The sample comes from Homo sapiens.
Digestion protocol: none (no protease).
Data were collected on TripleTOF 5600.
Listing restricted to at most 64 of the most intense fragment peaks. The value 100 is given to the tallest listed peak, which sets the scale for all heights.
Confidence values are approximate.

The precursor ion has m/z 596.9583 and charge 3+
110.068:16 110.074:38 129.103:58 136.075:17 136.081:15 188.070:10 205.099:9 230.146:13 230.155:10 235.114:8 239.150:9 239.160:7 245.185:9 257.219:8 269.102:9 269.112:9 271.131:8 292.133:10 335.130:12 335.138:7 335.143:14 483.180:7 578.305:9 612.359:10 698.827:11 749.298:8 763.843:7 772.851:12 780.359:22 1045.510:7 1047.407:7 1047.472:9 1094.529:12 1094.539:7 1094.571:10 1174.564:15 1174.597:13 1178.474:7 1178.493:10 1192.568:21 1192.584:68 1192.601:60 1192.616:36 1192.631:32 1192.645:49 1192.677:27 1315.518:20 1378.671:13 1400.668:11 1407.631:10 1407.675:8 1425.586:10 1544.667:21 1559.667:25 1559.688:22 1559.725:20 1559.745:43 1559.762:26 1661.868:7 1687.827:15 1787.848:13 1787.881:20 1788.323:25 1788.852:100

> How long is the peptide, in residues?
Number of residues: 15.

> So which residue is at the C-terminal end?
L/I, leucine or isoleucine.

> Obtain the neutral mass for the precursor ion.
The neutral mass is 1787.853 Da, from (m/z − 1.00728) × 3.

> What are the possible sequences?
TKYGNMTEDHVMHLL (99%)

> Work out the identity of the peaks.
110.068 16 ?
110.074 38 H immonium
129.103 58 ?
136.075 17 Y immonium
136.081 15 ?
188.070 10 ?
205.099 9 ?
230.146 13 b2
230.155 10 ?
235.114 8 ?
239.150 9 ?
239.160 7 ?
245.185 9 y2
257.219 8 ?
269.102 9 ?
269.112 9 ?
271.131 8 ?
292.133 10 ?
335.130 12 ?
335.138 7 ?
335.143 14 ?
483.180 7 ?
578.305 9 ?
612.359 10 y5
698.827 11 y12^2
749.298 8 ?
763.843 7 b13-H2O^2
772.851 12 b13^2
780.359 22 y13^2
1045.510 7 ?
1047.407 7 ?
1047.472 9 ?
1094.529 12 y9
1094.539 7 ?
1094.571 10 ?
1174.564 15 ?
1174.597 13 ?
1178.474 7 ?
1178.493 10 ?
1192.568 21 ?
1192.584 68 ?
1192.601 60 ?
1192.616 36 ?
1192.631 32 ?
1192.645 49 ?
1192.677 27 ?
1315.518 20 ?
1378.671 13 y12-H2O
1400.668 11 ?
1407.631 10 b12
1407.675 8 ?
1425.586 10 ?
1544.667 21 b13
1559.667 25 ?
1559.688 22 y13
1559.725 20 ?
1559.745 43 ?
1559.762 26 ?
1661.868 7 ?
1687.827 15 y14
1787.848 13 ?
1787.881 20 ?
1788.323 25 ?
1788.852 100 precursor

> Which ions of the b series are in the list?
b2, b12 and b13.

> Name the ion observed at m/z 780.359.
The signal at m/z 780.359 is annotated y13^2: the last 13 residues (YGNMTEDHVMHLL), charge 2+.